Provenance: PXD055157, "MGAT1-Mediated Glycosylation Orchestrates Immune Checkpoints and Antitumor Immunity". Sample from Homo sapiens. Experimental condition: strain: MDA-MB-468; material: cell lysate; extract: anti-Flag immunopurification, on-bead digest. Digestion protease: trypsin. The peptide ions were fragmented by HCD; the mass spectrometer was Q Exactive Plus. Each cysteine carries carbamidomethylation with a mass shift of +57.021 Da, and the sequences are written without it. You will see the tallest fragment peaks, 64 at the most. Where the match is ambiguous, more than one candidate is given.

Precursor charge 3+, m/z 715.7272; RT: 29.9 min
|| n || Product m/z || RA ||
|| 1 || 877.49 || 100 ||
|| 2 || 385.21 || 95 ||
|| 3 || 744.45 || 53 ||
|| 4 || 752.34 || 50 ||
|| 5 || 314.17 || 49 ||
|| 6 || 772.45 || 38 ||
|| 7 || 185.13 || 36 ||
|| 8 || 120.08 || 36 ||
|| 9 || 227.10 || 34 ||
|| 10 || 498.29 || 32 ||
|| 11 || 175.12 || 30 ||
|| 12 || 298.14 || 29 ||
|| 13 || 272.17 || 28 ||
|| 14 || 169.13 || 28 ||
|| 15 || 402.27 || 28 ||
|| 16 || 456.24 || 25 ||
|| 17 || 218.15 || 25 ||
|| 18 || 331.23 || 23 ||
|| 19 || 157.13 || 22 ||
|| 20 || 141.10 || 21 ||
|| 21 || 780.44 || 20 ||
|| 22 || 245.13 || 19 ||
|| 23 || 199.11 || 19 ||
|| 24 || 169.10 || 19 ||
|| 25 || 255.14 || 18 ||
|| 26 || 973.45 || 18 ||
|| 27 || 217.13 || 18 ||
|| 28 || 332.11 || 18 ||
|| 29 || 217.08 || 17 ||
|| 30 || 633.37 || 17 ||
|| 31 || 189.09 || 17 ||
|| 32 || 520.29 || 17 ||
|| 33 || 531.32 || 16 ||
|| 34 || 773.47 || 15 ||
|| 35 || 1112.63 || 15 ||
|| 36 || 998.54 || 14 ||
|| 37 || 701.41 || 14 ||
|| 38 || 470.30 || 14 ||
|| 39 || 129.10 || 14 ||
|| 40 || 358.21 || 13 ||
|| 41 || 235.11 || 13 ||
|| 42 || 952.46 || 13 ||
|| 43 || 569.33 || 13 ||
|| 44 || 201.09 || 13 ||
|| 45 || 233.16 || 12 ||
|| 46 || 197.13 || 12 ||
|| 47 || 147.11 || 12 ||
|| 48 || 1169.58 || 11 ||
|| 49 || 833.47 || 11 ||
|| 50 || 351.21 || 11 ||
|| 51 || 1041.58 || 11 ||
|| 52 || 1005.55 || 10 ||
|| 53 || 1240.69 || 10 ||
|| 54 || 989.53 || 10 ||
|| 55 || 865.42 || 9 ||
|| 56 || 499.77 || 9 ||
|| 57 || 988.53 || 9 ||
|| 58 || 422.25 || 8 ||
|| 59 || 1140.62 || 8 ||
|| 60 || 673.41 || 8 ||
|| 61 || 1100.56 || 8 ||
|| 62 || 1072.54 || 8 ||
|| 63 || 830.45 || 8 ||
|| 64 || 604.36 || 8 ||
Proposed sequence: APPRPGPVPEAAQPFLFTPR
Confidence: 99%
Close rivals: none found
Calculated monoisotopic mass: 2144.1531 Da | Precursor mass error: +3.1 ppm | Intensity explained: 33% | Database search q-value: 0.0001 | Protein: Myosin-14 (MYH14, Q7Z406) | Taxon: Homo sapiens | Measured neutral mass: 2144.160 Da
What each peak is: {"y1": 175.12, "y2": 272.17, "y4": 520.29, "y5": 633.37, "y6": 780.44, "y7": 877.49, "y8": 1005.55, "b2": 169.10, "b4": 422.25, "b10": 998.54, "b10²⁺": 499.77, "b12": 1140.62, "y2-NH3": 255.14, "y8-NH3": 988.53, "a2": 141.10, "a12": 1112.63, "int PEA": 298.14, "int PGPV": 351.21, "int PFL": 358.21, "int PRPGPV": 604.36, "Imm-F": 120.08, "y8-NH3+i": 989.53}